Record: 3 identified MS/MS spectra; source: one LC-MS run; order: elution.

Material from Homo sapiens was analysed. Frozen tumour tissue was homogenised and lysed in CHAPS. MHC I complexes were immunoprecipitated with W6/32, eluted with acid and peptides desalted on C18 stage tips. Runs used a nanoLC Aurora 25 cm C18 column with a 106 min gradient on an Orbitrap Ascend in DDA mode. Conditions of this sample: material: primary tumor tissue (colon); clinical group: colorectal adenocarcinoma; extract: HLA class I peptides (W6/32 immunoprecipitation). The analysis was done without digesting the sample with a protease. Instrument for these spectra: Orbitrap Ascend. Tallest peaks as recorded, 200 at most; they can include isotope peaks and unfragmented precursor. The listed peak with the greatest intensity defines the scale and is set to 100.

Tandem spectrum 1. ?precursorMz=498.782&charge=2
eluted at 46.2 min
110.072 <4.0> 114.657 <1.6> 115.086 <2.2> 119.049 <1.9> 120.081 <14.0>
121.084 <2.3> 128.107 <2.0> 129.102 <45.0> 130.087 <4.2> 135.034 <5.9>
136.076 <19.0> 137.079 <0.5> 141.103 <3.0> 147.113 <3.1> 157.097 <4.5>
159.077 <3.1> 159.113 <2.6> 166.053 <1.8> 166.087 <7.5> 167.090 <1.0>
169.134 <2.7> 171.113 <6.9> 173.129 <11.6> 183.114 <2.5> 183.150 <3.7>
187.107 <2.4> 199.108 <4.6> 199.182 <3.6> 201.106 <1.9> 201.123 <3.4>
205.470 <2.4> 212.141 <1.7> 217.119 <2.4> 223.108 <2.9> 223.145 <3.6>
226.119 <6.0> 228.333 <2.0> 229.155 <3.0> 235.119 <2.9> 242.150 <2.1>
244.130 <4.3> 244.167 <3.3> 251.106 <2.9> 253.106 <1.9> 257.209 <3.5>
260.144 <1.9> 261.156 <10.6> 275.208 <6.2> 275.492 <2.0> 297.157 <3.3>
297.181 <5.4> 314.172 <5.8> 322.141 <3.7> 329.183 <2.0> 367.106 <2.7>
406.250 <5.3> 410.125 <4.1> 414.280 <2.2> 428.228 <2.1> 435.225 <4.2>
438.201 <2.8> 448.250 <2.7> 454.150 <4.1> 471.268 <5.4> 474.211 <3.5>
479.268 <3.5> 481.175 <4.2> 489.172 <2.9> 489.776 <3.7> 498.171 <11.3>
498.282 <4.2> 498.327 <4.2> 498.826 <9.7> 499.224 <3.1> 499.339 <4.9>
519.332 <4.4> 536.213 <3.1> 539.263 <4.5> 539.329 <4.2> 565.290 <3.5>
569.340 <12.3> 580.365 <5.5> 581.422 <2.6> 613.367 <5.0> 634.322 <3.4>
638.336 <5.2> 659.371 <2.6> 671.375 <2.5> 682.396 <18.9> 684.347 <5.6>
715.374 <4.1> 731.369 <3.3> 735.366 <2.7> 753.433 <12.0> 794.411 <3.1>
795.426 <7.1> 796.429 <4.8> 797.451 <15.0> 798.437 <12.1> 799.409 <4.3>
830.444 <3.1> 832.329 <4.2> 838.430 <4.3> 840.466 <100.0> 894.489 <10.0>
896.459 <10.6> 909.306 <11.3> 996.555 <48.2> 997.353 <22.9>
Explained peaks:
a2	129.102
y1-NH3	130.087
imm(Y)	136.076
imm(Y) iso1	137.079
y1	147.113
b2	157.097
b3-H2O	226.119
b3	244.130
y2	275.208
b4-H2O	297.157
internal SAY	322.141
y3	406.250
internal SAYL	435.225
p-H2O++	489.776
y4	519.332
y5	682.396
y6	753.433
y7	840.466
p	996.555
Leading candidate: GVSAYLMKK
Estimated probability: 99%
Other possibilities: none
Explained intensity: 41%
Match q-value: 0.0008
Protein: Spindlin-4 (SPIN4, Q56A73)
Residues: 13-21
Organism: Homo sapiens
Stretches of unproven order: G1-V2

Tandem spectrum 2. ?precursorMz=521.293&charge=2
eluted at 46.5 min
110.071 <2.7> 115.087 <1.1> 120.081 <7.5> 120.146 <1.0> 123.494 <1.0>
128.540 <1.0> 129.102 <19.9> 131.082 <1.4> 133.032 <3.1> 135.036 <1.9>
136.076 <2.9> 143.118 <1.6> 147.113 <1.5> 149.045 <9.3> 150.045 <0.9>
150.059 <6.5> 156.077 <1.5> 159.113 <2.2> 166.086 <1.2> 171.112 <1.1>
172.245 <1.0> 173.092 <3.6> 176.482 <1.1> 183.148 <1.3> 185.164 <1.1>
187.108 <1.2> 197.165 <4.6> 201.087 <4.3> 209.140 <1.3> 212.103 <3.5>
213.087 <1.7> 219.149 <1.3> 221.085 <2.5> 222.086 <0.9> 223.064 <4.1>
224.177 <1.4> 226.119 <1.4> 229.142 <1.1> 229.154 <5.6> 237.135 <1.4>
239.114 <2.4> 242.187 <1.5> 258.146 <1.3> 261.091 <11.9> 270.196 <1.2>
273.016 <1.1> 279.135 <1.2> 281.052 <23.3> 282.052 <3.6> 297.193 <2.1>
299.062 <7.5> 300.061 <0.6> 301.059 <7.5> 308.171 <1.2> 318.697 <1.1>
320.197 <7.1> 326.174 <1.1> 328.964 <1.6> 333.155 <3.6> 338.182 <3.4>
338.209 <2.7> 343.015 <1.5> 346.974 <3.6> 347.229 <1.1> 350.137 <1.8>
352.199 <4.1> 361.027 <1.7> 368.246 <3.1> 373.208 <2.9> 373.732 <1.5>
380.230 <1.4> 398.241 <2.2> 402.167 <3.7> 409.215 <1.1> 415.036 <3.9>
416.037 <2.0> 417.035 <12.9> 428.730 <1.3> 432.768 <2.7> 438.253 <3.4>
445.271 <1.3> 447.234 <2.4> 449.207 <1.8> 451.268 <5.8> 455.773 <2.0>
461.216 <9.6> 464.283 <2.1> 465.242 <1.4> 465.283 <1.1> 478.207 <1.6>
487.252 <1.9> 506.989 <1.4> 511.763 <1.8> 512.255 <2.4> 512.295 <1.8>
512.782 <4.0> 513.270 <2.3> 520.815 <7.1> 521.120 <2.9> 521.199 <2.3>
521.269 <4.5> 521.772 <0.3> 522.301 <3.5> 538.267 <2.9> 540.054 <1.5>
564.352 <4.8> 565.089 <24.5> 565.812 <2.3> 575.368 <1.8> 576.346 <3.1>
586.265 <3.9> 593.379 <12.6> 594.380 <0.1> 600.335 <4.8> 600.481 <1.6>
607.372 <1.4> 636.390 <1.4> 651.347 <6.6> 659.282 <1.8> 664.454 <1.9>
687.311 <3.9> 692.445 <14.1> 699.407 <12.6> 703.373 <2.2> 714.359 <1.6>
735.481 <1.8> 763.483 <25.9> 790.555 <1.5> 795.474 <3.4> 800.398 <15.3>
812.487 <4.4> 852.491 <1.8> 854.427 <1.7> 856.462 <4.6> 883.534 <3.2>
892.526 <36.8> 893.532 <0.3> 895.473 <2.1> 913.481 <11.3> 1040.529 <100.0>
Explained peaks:
imm(H)	110.071
y1	150.059
b2-H2O	224.177
b2	242.187
y2-H2O	261.091
b5++	297.193
internal HVA	308.171
internal THV	338.182
y3	350.137
internal LTH	352.199
b7-NH3++	373.732
b8-NH3++	438.253
y4	449.207
internal LTHV	451.268
internal ILTH	465.283
p-NH3++	512.782
b5-H2O	575.368
b5-NH3	576.346
y5	586.265
b5	593.379
b5 iso1	594.380
a6	664.454
y6	687.311
b6	692.445
b7	763.483
y7	800.398
b8	892.526
b8 iso1	893.532
y8-H2O	895.473
y8	913.481
Leading candidate: KILTHVAEM
Estimated probability: 99%
Other possibilities: none
Explained intensity: 29%
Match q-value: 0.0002
Protein: SUN domain-containing protein 2 (SUN2, Q9UH99)
Residues: 491-499
Organism: Homo sapiens
Stretches of unproven order: none

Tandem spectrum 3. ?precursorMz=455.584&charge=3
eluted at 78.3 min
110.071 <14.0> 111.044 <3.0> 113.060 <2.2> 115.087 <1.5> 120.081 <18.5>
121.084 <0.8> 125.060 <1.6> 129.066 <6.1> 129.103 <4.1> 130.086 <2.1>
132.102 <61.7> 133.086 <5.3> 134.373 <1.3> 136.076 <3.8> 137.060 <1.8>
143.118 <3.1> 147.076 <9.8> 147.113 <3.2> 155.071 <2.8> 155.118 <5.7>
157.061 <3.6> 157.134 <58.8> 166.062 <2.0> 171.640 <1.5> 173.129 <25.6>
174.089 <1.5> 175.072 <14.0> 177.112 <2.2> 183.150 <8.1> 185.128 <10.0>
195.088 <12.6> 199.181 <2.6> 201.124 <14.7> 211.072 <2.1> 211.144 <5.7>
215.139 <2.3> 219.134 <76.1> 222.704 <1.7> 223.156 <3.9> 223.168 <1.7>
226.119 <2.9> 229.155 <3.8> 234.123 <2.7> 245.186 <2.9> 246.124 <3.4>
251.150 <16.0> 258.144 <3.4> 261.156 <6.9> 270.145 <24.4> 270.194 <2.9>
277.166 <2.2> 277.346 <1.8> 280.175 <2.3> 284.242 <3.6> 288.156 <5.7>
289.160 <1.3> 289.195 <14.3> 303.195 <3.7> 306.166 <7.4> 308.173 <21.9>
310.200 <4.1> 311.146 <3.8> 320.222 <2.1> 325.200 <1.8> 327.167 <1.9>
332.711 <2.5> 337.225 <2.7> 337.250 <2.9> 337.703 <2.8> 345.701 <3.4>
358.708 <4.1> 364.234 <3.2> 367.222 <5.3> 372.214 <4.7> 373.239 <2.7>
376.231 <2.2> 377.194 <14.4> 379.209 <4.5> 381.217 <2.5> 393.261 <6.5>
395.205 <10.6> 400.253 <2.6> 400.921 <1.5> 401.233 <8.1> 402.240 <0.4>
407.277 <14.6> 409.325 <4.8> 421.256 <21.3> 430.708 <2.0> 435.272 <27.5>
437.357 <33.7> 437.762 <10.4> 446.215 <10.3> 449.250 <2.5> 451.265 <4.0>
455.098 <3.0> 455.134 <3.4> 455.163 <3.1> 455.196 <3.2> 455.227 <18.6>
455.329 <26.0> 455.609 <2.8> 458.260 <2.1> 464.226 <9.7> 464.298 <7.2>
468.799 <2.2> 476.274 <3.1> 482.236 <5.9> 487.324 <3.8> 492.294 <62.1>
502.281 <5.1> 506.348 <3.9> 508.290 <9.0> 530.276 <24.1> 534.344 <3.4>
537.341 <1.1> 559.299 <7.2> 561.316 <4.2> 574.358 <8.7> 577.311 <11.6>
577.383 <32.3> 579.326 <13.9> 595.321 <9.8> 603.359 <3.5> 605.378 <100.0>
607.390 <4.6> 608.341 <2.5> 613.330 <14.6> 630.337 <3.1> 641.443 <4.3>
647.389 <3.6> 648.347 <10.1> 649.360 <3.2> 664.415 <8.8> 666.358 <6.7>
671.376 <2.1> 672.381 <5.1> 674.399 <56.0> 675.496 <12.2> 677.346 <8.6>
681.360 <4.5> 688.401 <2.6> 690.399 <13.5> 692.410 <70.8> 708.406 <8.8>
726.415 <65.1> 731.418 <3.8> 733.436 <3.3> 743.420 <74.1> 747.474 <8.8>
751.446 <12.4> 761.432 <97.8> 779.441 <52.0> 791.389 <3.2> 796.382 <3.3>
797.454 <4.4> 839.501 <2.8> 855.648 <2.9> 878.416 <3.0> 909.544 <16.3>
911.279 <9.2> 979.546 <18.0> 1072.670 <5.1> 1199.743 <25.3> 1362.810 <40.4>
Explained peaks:
imm(F)	120.081
imm(F) iso1	121.084
y1-H2O	129.103
y1-NH3	130.086
y1	147.113
y2	261.156
b2	270.194
a3	373.239
b3	401.233
b3 iso1	402.240
b7-H2O++	430.708
y4	487.324
a4	502.281
b4	530.276
y5	574.358
y6-NH3	671.376
b5	677.346
y6	688.401
b6	791.389
b7	878.416
Leading candidate: RLMEFNSLINK
Estimated probability: 90%
Other possibilities: none
Explained intensity: 6%
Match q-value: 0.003
Protein: Serine/threonine-protein kinase ATR (ATR, Q13535)
Residues: 2337-2347
Organism: Homo sapiens
Stretches of unproven order: R1-L2
Another precursor seems to contribute: AIIHGLSSL, charge 2, m/z 455.77; its peaks: y1 132.102, b2 185.128, y2 219.134, y3 306.166, b4 435.272, y5 476.274, b5 492.294, b6 605.378, y6 613.330, b7 692.410, y7 726.415, b8 779.441, y8 839.501